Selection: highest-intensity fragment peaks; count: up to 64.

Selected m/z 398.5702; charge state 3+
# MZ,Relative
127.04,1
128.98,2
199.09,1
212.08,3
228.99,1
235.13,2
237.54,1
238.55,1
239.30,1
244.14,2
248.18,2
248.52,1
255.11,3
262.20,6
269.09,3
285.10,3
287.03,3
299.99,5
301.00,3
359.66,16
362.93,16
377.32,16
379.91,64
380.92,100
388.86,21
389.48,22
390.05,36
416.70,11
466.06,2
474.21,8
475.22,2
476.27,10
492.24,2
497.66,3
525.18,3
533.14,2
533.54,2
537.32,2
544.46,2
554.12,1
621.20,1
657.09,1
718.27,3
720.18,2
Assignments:
m/z 287.03: b5^2+
m/z 359.66: y6^2+
m/z 362.93: b3
m/z 416.70: y7^2+
m/z 474.21: y4
m/z 475.22: y4 isotope
m/z 476.27: b4
m/z 718.27: y6
m/z 720.18: b6
Putative IDs:
1) KSFLPM(ox)IITK, firm, 99%
Modifications: oxidation on M6 | Formula: C56H96N12O14S | Precursor mass error: -0.2 ppm | Backbone bonds with an ion: 4 of 9 | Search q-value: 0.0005 | From protein: General transcription and DNA repair factor IIH helicase subunit XPD/RAD3 (RAD3, P06839) | Residues: 490-499 | Neutral mass: 1192.689 Da

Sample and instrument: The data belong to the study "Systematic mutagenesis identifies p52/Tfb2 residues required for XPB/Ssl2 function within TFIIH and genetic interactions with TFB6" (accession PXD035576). The sample originates from Saccharomyces cerevisiae. Sample details: material: Rad3-protein A immunoprecipitate (TFIIH) from whole-cell extract; medium: CSM minus leucine; extract: IgG pull-down, TEV elution, trypsin digest. The protease here was trypsin. Acquisition was done on Orbitrap Eclipse. Fragments were measured at unit resolution, so match them within 0.5 m/z.